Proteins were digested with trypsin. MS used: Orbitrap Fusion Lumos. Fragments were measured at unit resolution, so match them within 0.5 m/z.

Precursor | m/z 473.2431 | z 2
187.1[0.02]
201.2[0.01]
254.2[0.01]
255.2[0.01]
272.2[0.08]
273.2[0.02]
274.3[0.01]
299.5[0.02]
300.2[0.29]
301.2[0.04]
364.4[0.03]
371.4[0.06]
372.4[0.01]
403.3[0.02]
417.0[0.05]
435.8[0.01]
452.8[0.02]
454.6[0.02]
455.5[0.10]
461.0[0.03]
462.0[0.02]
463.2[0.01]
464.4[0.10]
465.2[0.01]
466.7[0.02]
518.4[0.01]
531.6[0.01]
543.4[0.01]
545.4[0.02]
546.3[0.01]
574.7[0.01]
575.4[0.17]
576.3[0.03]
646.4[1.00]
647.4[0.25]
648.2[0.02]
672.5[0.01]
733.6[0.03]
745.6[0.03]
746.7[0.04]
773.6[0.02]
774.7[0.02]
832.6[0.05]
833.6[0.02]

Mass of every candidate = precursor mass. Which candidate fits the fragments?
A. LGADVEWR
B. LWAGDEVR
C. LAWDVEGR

LWAGDEVR, candidate B.

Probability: 99%
Matched peaks: 272.2 [a2] | 300.2 [b2] | 371.4 [b3] | 372.4 [b3 iso1] | 417.0 [y7(2+)] | 464.4 [precursor-H2O(2+)] | 543.4 [b5] | 575.4 [y5] | 576.3 [y5 iso1] | 646.4 [y6] | 647.4 [y6 iso1] | 832.6 [y7] | 833.6 [y7 iso1]